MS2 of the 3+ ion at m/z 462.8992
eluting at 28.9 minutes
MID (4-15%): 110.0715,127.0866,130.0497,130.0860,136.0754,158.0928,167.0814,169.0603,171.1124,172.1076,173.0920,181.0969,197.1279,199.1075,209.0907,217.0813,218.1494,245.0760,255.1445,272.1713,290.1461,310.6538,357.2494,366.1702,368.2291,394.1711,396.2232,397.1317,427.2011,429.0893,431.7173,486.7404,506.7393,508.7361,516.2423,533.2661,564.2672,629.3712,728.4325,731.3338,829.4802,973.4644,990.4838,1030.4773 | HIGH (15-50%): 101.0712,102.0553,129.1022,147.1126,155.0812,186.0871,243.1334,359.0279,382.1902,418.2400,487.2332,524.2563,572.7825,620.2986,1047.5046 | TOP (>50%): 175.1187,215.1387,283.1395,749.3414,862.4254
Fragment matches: 175.1187 y1 +R, 290.1461 y2 +D, 418.2400 y3 +K, 533.2661 y4 +D, 620.2986 y5 +S, 310.6538 y5++, 749.3414 y6 +E, 862.4254 y7 +L, 431.7173 y7++, 990.4838 y8 +Q, 1047.5046 y9 +G, 524.2563 y9++, 572.7825 y10++ +P, 382.1902 y10+++, 243.1334 b2 +IE, 158.0928 y1-NH3, 516.2423 y4-NH3, 731.3338 y6-H2O, 366.1702 y6-H2O++, 973.4644 y8-NH3, 486.7404 y8-H2O++, 487.2332 y8-NH3++, 1030.4773 y9-NH3, 564.2672 y10-NH3++, 215.1387 a2, 127.0866 internal PG-CO, 155.0812 internal PG, 186.0871 internal GQ, 217.0813 internal ES, 283.1395 internal PGQ, 396.2232 internal PGQL, 101.0712 immonium Q, 102.0553 immonium E
Assignment: IEPGQLESDKDR (prob. 0.99)
PTMs: none
Molecular formula: C57H95N17O23
Theoretical neutral mass: 1385.6787 Da
Precursor mass error: -2.1 ppm
Cleavages seen: 10 of 11
Source protein: Protein kibra (kibra, Q9VFG8)
Location: 365-376
Measured neutral mass: 1385.676 Da
Residues the ladder does not order: I1-E2

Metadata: The sample material stems from Drosophila melanogaster. The enzyme used for digestion was trypsin. How were the spectra acquired? On Q Exactive, using HCD.